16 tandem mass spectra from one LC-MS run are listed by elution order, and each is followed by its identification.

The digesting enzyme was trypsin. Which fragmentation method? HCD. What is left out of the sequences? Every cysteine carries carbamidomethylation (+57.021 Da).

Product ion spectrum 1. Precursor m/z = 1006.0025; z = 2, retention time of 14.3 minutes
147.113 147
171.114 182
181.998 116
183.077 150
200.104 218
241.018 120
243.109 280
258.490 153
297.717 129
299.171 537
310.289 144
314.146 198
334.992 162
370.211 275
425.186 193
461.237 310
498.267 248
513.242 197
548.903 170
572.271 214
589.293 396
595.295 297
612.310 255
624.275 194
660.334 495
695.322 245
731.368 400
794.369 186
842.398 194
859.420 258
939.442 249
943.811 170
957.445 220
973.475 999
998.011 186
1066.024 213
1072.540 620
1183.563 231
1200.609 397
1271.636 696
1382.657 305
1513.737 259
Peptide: VAQAQNQAQVNQAAQDQAK (99%)
Elemental formula: C81H135N29O31
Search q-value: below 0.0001
Annotation:
147.113 → y1
171.114 → b2
200.104 → AQ internal
243.109 → QN internal
299.171 → b3
314.146 → AQN internal
370.211 → b4
461.237 → y4
498.267 → b5
572.271 → y5-17
589.293 → y5
612.310 → b6
660.334 → y6
731.368 → y7
842.398 → y8-17
859.420 → y8
973.475 → y9
1072.540 → y10
1183.563 → y11-17
1200.609 → y11
1271.636 → y12
1382.657 → y13-17
1513.737 → y14

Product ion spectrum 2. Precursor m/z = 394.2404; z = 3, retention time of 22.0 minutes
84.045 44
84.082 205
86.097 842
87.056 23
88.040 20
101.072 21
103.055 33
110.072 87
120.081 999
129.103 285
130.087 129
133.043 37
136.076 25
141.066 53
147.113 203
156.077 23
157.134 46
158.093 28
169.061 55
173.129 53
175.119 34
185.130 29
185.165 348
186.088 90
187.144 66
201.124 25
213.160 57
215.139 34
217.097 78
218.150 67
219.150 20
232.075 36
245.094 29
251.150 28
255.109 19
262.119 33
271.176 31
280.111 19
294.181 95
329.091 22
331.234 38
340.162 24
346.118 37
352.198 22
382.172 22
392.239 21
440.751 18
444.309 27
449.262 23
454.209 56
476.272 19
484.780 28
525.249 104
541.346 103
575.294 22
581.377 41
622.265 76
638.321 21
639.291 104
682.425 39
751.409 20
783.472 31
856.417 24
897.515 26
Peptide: VIANTTHLLAK (99%)
Elemental formula: C53H93N15O15
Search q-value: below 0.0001
Annotation:
84.082 → imm(K-17)
86.097 → imm(L/I)
87.056 → imm(N)
110.072 → imm(H)
129.103 → y1-18
130.087 → y1-17
147.113 → y1
185.165 → a2
201.124 → y2-17
213.160 → b2
218.150 → y2
331.234 → y3
340.162 → TTH internal
352.198 → THL internal
392.239 → y7^2
440.751 → y8-17^2
449.262 → y8^2
476.272 → y9-17^2
484.780 → y9^2
581.377 → y5
682.425 → y6
783.472 → y7
897.515 → y8

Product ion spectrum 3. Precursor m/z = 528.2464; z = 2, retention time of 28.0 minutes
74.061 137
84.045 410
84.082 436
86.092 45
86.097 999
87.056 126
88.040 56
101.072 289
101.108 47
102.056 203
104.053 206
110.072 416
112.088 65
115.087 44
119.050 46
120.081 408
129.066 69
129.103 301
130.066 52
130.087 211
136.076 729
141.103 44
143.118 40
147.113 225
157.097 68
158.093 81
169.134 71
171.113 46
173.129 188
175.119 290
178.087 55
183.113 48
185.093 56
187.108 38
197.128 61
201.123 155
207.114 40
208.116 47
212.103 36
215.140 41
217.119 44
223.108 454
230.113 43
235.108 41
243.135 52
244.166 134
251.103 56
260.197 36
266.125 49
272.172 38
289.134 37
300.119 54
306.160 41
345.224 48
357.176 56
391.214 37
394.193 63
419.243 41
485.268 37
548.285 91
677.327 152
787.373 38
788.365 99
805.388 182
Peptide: SYQEELMR (99%)
Elemental formula: C44H70N12O16S
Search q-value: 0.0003
Annotation:
84.045 → imm(E-18)
86.097 → imm(L/I)
101.072 → imm(Q)
102.056 → imm(E)
104.053 → imm(M)
112.088 → imm(R-17)
136.076 → imm(Y)
158.093 → y1-17
175.119 → y1
215.140 → EL-28 internal
223.108 → a2
243.135 → EL internal
251.103 → b2
289.134 → y2-17
306.160 → y2
394.193 → y6-18^2
419.243 → y3
548.285 → y4
677.327 → y5
787.373 → y6-18
788.365 → y6-17
805.388 → y6

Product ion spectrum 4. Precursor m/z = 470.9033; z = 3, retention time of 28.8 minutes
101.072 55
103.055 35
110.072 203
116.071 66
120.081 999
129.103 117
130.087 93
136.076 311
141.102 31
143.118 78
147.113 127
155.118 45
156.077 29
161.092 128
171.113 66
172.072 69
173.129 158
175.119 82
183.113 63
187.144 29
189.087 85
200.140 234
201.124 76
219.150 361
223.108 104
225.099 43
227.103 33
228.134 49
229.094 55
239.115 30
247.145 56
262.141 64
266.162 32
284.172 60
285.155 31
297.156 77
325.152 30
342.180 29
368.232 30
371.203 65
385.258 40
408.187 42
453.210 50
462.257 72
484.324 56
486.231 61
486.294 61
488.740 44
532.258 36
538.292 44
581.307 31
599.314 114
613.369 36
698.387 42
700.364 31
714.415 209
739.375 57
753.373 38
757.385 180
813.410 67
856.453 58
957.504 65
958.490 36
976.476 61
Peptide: FVTSYDVHTVDK (99%)
Elemental formula: C64H95N15O21
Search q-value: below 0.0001
Annotation:
110.072 → imm(H)
120.081 → imm(F)
129.103 → y1-18
130.087 → y1-17
136.076 → imm(Y)
147.113 → y1
161.092 → TS-28 internal
173.129 → VT-28 internal
183.113 → VT-18 internal
189.087 → TS internal
201.124 → VT internal
219.150 → a2
239.115 → HT internal
247.145 → b2
262.141 → y2
453.210 → DVHT internal
462.257 → y4
488.740 → y8^2
532.258 → y9^2
581.307 → y5-18
599.314 → y5
698.387 → y6
813.410 → y7
976.476 → y8
Looks chimeric with: NITEVPLR, charge 2, m/z 471.28; its peaks: y1 175.119, b2 228.134, y3 385.258, y4 484.324, y5 613.369, y6 714.415

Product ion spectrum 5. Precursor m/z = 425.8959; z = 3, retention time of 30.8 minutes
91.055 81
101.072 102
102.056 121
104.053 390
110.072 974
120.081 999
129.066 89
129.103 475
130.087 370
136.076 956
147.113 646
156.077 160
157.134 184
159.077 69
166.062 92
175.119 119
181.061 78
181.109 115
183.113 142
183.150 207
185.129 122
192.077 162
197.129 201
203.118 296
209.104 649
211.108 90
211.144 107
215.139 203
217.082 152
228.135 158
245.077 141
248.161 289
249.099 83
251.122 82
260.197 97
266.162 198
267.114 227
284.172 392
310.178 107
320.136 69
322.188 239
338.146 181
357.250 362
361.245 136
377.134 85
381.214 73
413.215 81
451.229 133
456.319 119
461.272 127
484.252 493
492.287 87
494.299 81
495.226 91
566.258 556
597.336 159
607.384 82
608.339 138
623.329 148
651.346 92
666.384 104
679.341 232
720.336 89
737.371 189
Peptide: AHIEDLLAEHK (99%)
Elemental formula: C56H90N16O18
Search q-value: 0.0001
Annotation:
102.056 → imm(E)
110.072 → imm(H)
129.103 → y1-18
130.087 → y1-17
147.113 → y1
181.109 → a2
209.104 → b2
266.162 → y2-18
284.172 → y2
320.136 → AEH-18 internal
322.188 → b3
338.146 → AEH internal
413.215 → y3
451.229 → b4
484.252 → y4
566.258 → b5
597.336 → y5
651.346 → a6
679.341 → b6

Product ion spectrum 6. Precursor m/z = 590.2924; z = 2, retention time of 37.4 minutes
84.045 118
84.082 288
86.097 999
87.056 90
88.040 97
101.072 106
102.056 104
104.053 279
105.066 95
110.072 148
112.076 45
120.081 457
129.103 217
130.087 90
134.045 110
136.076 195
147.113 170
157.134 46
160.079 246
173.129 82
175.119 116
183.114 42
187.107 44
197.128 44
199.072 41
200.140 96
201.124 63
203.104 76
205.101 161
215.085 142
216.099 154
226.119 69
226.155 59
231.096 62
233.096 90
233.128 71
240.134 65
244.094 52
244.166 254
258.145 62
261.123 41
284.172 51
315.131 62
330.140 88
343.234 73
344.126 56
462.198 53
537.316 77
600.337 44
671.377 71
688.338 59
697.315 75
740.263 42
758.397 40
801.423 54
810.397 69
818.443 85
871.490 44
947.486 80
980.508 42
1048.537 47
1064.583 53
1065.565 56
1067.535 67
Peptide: MTEFADQLPK (99%)
Elemental formula: C52H82N12O17S
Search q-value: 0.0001
Annotation:
84.045 → imm(E-18)
84.082 → imm(K-17)
86.097 → imm(L/I)
88.040 → imm(D)
101.072 → imm(Q)
102.056 → imm(E)
104.053 → imm(M)
120.081 → imm(F)
129.103 → y1-18
130.087 → y1-17
147.113 → y1
205.101 → a2
215.085 → b2-18
216.099 → DQ-28 internal
226.155 → y2-18
233.096 → b2
244.094 → DQ internal
244.166 → y2
315.131 → ADQ internal
344.126 → b3-18
462.198 → FADQ internal
600.337 → y5
671.377 → y6
801.423 → y7-17
818.443 → y7
947.486 → y8
1048.537 → y9

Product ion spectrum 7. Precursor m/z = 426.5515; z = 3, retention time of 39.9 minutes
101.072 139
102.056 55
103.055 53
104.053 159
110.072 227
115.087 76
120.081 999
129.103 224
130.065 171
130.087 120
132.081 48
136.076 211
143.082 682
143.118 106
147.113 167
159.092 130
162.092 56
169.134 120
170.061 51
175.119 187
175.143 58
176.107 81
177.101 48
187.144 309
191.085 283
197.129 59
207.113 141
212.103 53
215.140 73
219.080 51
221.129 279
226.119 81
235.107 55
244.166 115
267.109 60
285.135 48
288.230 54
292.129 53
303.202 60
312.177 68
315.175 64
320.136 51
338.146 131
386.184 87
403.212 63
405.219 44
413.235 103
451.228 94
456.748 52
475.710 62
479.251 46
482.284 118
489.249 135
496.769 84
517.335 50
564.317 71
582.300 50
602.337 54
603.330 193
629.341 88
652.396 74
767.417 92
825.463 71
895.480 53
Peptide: SMFSPVHFTPK (99%)
Elemental formula: C60H88N14O15S
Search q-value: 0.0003
Annotation:
104.053 → imm(M)
110.072 → imm(H)
120.081 → imm(F)
129.103 → y1-18
130.087 → y1-17
147.113 → y1
191.085 → a2
219.080 → b2
244.166 → y2
315.175 → y5^2
386.184 → HFT internal
413.235 → y7^2
456.748 → y8^2
582.300 → PVHFT internal
629.341 → y5
825.463 → y7

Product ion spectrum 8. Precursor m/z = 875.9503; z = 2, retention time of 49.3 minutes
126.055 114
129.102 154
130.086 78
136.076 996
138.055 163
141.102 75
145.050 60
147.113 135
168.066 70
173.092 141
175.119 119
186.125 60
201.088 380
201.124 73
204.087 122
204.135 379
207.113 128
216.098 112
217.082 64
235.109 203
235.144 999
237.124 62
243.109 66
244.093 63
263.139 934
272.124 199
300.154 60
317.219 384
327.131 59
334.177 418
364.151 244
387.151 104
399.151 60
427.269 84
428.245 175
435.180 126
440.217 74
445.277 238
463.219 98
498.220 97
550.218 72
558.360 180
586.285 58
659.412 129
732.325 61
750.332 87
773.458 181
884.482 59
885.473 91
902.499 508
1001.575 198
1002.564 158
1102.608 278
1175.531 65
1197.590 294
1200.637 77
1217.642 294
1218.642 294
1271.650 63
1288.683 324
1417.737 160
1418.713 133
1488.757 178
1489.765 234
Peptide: VYAEADTVENTLQLGK (99%)
Elemental formula: C76H123N19O28
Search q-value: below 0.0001
Annotation:
129.102 → y1-18
130.086 → y1-17
136.076 → imm(Y)
147.113 → y1
173.092 → AE-28 internal
186.125 → y2-18
201.088 → AE internal
201.124 → TV internal
204.135 → y2
207.113 → YA-28 internal
216.098 → NT internal
217.082 → DT internal
235.109 → YA internal
235.144 → a2
244.093 → EN internal
263.139 → b2
272.124 → AEA internal
317.219 → y3
334.177 → b3
364.151 → YAE internal
387.151 → AEAD internal
427.269 → y4-18
428.245 → y4-17
445.277 → y4
463.219 → b4
558.360 → y5
659.412 → y6
732.325 → b7-18
750.332 → b7
773.458 → y7
884.482 → y8-18
885.473 → y8-17
902.499 → y8
1001.575 → y9
1102.608 → y10
1175.531 → b11-18
1217.642 → y11
1218.642 → y11 isotope
1271.650 → y12-17
1288.683 → y12
1417.737 → y13
1488.757 → y14
1489.765 → y14 isotope

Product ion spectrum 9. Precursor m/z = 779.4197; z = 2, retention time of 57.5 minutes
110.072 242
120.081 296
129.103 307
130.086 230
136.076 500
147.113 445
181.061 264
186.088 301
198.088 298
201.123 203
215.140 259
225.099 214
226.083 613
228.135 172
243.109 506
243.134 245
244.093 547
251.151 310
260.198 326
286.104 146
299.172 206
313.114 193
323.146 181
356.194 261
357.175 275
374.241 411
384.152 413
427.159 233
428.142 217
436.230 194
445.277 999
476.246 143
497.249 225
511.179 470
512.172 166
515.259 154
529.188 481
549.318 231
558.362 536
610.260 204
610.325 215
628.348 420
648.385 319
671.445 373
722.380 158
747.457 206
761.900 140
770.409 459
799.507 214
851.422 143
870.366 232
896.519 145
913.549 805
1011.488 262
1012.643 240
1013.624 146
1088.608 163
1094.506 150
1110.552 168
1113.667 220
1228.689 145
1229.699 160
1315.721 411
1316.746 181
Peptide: QNSDTVNQLIANLK (99%)
Elemental formula: C65H112N20O24
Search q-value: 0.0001
Annotation:
129.103 → y1-18
130.086 → y1-17
147.113 → y1
186.088 → AN internal
201.123 → TV internal
225.099 → b2-18
226.083 → b2-17
228.135 → NL internal
243.109 → b2
260.198 → y2
299.172 → IAN internal
313.114 → b3-17
356.194 → NQL internal
374.241 → y3
427.159 → b4-18
428.142 → b4-17
445.277 → y4
529.188 → b5-17
558.362 → y5
671.445 → y6
770.409 → prec-18^2
799.507 → y7
870.366 → b8-17
896.519 → y8-17
913.549 → y8
1113.667 → y10
1228.689 → y11
1229.699 → y11 isotope
1315.721 → y12

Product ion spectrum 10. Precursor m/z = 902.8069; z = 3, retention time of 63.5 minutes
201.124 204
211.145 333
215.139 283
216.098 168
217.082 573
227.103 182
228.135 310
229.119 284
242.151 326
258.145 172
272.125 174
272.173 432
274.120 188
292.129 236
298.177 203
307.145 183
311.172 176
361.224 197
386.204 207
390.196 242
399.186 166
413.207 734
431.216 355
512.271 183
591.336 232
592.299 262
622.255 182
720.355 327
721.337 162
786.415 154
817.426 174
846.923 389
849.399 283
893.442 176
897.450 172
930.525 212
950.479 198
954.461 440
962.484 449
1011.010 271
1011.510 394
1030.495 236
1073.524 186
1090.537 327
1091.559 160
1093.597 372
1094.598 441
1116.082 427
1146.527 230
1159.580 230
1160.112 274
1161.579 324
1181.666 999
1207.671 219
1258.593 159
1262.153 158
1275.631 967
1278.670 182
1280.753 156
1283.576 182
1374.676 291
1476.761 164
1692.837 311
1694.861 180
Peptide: AIGFSPIINTPSLLHDHNEFLNEK (90%)
Elemental formula: C123H188N32O37
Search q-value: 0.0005
Annotation:
242.151 → b3
258.145 → y2-18
274.120 → GFS-18 internal
292.129 → GFS internal
298.177 → SPI internal
390.196 → y3
846.923 → y14^2
893.442 → y7
897.450 → y15^2
954.461 → y16^2
1011.010 → y17^2
1011.510 → y17^2 isotope
1030.495 → y8
1093.597 → b11-18
1094.598 → b11-17
1116.082 → y19^2
1159.580 → y20^2
1692.837 → y14

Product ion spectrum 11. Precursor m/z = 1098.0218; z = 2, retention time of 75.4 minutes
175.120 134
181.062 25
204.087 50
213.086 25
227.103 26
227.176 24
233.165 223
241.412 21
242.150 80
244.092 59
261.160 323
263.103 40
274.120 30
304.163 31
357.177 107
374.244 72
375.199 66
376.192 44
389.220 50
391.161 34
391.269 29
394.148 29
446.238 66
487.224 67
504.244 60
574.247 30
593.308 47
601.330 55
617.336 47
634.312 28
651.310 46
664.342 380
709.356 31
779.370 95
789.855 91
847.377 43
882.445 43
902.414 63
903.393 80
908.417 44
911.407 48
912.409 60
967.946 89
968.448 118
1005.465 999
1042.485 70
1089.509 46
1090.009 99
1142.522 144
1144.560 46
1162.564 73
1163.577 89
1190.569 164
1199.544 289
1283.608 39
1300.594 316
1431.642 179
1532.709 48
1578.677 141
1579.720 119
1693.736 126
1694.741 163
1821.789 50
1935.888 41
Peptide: LFLQDFMTGHPEDAFAAER (99%)
Elemental formula: C99H143N25O30S
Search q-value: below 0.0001
Annotation:
175.120 → y1
227.103 → PE internal
233.165 → a2
242.150 → LQ internal
244.092 → QD internal
261.160 → b2
263.103 → DF internal
304.163 → y2
357.177 → LQD internal
374.244 → b3
375.199 → y3
389.220 → FLQ internal
391.161 → QDF internal
446.238 → y4
504.244 → FLQD internal
593.308 → y5
617.336 → b5
664.342 → y6
779.370 → y7
789.855 → y14^2
847.377 → y15^2
902.414 → b16-17^2
908.417 → y8
911.407 → y16^2
967.946 → y17^2
968.448 → y17^2 isotope
1005.465 → y9
1089.509 → prec-17^2
1090.009 → prec-17^2 isotope
1142.522 → y10
1190.569 → b10
1199.544 → y11
1300.594 → y12
1431.642 → y13
1693.736 → y15
1694.741 → y15 isotope
1821.789 → y16

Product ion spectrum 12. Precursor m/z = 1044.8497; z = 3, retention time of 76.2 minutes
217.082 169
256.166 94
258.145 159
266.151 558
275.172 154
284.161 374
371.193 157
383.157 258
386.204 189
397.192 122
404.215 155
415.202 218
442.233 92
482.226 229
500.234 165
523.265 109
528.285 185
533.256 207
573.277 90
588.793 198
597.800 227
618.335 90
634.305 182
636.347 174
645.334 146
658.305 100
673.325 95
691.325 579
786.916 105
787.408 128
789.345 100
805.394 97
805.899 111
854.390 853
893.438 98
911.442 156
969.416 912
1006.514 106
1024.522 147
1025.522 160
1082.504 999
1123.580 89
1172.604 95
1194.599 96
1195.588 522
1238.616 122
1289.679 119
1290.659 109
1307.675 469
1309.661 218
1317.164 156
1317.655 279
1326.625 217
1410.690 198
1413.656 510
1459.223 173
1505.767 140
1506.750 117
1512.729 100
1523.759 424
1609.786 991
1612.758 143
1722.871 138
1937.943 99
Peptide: TDPSVSAMVGIHNTLPVSMIIDYGTEEQK (99%)
Elemental formula: C135H218N34O47S2
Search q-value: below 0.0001
Annotation:
217.082 → b2
258.145 → y2-17
266.151 → PSV-18 internal
275.172 → y2
284.161 → PSV internal
371.193 → PSVS internal
383.157 → b4-18
386.204 → y3-18
404.215 → y3
415.202 → PVSM internal
442.233 → PSVSA internal
482.226 → b5-18
500.234 → b5
528.285 → PVSMI internal
533.256 → y4
634.305 → y5
658.305 → b7
673.325 → y6-18
691.325 → y6
789.345 → b8
805.394 → y14^2
805.899 → y14^2 isotope
854.390 → y7
969.416 → y8
1082.504 → y9
1172.604 → y21^2
1195.588 → b12
1317.164 → y24^2
1317.655 → y24^2 isotope
1326.625 → y11
1413.656 → y12
1512.729 → y13
1523.759 → b15
1609.786 → y14
1722.871 → y15
1937.943 → b19

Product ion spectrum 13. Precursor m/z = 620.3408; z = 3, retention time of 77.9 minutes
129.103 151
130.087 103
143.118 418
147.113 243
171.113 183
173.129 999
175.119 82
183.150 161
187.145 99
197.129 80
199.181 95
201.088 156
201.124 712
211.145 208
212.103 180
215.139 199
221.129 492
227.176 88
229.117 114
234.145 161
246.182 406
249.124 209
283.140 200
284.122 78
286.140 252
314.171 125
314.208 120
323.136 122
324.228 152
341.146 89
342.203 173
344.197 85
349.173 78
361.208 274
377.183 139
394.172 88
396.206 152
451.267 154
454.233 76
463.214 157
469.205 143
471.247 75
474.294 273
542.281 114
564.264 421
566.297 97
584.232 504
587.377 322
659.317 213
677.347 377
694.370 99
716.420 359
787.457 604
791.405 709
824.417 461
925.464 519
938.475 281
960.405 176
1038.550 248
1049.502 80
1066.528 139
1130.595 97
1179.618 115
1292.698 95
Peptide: GIDAPILLQFPQDIYR (99%)
Elemental formula: C87H135N21O24
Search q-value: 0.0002
Annotation:
143.118 → a2
171.113 → b2
175.119 → y1
286.140 → b3
396.206 → y6^2
451.267 → y3
454.233 → b5
566.297 → y4
791.405 → y6
938.475 → y7
1049.502 → y8-17
1066.528 → y8
1179.618 → y9
1292.698 → y10
Looks chimeric with: TFQPNAADDLAELLDVK, charge 3, m/z 620.65; its peaks: y1 147.113, y2 246.182, b2 249.124, y3 361.208, b3 377.183, y4 474.294, y5 587.377, b6 659.317, y6 716.420, y7 787.457, b9 960.405, y10 1130.595

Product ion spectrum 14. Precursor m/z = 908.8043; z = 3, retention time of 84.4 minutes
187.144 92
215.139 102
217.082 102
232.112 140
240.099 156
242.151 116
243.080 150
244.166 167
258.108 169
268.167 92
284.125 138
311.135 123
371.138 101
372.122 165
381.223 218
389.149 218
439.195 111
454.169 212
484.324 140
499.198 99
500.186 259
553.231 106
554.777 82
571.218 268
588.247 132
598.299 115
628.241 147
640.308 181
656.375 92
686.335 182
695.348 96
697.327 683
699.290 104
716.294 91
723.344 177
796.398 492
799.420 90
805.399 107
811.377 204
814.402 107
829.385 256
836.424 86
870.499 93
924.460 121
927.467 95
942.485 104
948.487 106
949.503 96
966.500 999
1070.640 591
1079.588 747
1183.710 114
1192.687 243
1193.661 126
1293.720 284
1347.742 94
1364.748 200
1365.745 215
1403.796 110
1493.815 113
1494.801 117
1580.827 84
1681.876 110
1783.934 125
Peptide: QMEQAGAILTTSEATILGLVGGSDHPK (99%)
Elemental formula: C116H194N32O41S
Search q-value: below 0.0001
Annotation:
187.144 → LT-28 internal
215.139 → LT internal
217.082 → SE internal
232.112 → a2
240.099 → EQ-18 internal
242.151 → GAI internal
243.080 → b2-17
244.166 → y2
258.108 → EQ internal
371.138 → b3-18
372.122 → b3-17
381.223 → y3
389.149 → b3
499.198 → b4-18
500.186 → b4-17
571.218 → b5-17
588.247 → b5
628.241 → b6-17
640.308 → y6
697.327 → y7
699.290 → b7-17
716.294 → b7
796.398 → y8
811.377 → b8-18
829.385 → b8
924.460 → b9-18
942.485 → b9
948.487 → y10-18
966.500 → y10
1079.588 → y11
1192.687 → y12
1293.720 → y13
1347.742 → y14-17
1364.748 → y14
1365.745 → y14 isotope
1493.815 → y15
1580.827 → y16
1681.876 → y17

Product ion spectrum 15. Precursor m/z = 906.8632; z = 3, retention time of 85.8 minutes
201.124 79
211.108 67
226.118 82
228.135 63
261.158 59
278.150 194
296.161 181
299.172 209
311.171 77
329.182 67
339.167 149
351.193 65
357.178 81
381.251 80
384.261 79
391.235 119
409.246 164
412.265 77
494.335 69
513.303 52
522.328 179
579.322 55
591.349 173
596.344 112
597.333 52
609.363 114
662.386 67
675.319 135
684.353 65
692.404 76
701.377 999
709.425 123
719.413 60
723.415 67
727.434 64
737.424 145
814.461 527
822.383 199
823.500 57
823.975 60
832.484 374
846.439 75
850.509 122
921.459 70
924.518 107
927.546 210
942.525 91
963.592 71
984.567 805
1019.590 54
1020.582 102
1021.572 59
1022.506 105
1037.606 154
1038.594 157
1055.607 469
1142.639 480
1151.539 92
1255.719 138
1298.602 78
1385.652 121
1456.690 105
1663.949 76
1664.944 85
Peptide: LANITTINTLPPTLLSAGILPQMVAR (90%)
Elemental formula: C122H212N32O35S
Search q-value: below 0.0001
Annotation:
201.124 → LS internal
226.118 → PQ internal
228.135 → NI internal
278.150 → PPT-18 internal
296.161 → PPT internal
299.172 → b3
311.171 → NIT-18 internal
329.182 → NIT internal
351.193 → y6^2
381.251 → GILP internal
409.246 → TLPP internal
513.303 → b5
522.328 → PPTLL internal
596.344 → b6-18
609.363 → PPTLLS internal
684.353 → y6-17
701.377 → y6
709.425 → b7-18
727.434 → b7
814.461 → y7
823.975 → y16-17^2
832.484 → y16^2
924.518 → b9-18
927.546 → y8
942.525 → b9
984.567 → y9
1037.606 → b10-18
1055.607 → b10
1142.639 → y11
1255.719 → y12

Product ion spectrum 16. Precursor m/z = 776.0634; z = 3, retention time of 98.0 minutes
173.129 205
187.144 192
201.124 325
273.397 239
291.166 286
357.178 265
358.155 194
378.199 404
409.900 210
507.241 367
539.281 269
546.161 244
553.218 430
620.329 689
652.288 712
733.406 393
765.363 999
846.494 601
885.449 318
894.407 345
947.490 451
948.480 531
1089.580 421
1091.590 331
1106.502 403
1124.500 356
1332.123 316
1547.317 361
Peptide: HWNDVIEETIDQLLLESGSK (90%)
Elemental formula: C102H160N26O36
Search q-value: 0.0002
Annotation:
291.166 → y3
357.178 → IDQ internal
378.199 → y4
507.241 → y5
553.218 → b4
620.329 → y6
652.288 → b5
733.406 → y7
765.363 → b6
846.494 → y8
894.407 → b7
1089.580 → y10
1106.502 → b9-18
1124.500 → b9